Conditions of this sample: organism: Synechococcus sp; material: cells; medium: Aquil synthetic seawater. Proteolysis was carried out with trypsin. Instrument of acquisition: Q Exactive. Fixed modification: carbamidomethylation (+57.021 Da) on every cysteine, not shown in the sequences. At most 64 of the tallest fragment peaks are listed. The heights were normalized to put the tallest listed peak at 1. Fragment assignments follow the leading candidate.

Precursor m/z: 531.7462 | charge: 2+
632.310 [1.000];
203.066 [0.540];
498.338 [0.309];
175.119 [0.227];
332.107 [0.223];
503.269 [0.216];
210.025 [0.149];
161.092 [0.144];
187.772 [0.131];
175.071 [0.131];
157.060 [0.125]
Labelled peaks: y1 +R 175.119; y4 +AAW 503.269; y5 +E 632.310; b2 +SD 203.066; b3 +E 332.107; a2 175.071
Candidate: SDEVEAAWR [almost certain, 99%]
Precursor error: +0.1 ppm | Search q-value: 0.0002 | Stretches of unproven order: S1-D2, A6-W8